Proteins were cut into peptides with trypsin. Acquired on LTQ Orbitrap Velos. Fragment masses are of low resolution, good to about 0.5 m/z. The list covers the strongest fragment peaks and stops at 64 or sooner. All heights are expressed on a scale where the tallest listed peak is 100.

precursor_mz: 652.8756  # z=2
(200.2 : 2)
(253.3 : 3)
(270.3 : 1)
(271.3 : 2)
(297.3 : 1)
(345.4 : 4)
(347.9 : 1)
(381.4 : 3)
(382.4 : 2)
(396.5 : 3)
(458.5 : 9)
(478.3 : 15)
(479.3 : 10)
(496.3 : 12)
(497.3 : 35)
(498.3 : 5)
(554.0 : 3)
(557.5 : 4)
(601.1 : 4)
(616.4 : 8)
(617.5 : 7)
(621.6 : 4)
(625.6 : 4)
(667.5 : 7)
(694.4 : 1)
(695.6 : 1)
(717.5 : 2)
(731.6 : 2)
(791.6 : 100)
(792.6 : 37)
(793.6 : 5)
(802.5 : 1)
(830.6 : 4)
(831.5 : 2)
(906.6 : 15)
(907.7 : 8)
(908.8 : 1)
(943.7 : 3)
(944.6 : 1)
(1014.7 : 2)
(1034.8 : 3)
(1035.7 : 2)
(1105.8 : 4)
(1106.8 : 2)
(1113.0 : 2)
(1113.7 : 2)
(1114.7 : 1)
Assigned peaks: 791.6 -> y7 | 792.6 -> y7 M+1 | 497.3 -> b5-NH3 | 906.6 -> y8 | 496.3 -> b5-H2O | 458.5 -> y4 | 907.7 -> y8 M+1 | 498.3 -> b5-NH3 M+1 | 830.6 -> b8-NH3 | 557.5 -> y5 | 345.4 -> y3 | 1105.8 -> y10 | 396.5 -> y7 2+ | 381.4 -> b4-H2O | 943.7 -> b9-NH3 | 253.3 -> b3-H2O | 1034.8 -> y9 | 1113.7 -> b11-NH3 | 271.3 -> b3 | 200.2 -> b2 | 1014.7 -> b10-NH3 | 1106.8 -> y10 M+1 | 1035.7 -> y9 M+1 | 831.5 -> b8-NH3 M+1 | 1114.7 -> b11-NH3 M+1 | 944.6 -> b9-NH3 M+1
Interpretation: QAAKDPHVLAVR (very strong, 99%)
Cleavages seen: 7 of 11; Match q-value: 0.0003; Observed mass: 1303.737 Da; Stretches of unproven order: Q1-A2, P6-H7, A10-R12